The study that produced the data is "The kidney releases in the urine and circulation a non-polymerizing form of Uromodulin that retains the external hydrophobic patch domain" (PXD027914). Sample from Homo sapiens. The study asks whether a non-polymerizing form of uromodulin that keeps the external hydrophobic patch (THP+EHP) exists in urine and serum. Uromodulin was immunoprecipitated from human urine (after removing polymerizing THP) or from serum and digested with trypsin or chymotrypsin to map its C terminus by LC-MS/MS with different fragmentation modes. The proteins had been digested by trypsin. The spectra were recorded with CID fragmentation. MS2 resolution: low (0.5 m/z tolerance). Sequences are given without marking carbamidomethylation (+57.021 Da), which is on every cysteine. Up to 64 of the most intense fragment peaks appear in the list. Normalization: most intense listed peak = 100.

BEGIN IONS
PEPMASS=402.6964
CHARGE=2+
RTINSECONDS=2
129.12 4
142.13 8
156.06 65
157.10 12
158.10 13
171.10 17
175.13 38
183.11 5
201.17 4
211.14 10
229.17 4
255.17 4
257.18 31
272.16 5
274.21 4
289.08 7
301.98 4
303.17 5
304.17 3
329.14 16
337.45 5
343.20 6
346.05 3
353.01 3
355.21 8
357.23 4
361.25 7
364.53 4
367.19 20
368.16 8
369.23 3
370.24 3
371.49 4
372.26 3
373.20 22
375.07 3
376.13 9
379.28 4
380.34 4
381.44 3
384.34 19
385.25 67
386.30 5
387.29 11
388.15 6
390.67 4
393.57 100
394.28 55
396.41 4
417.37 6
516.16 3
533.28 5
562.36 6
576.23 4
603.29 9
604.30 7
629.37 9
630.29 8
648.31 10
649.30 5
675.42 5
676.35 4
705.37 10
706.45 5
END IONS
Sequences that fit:
1) VTADDQR - 75%
Precursor neutral mass: 803.378 Da
Matched peaks:
y1-NH3+: 158.10
y1+: 175.13
b2-H2O+: 183.11
b2+: 201.17
b3+: 272.16
y2+: 303.17
b4+: 387.29
prec-H2O++: 393.57
y4+: 533.28
y6+: 705.37
y6+ isotope: 706.45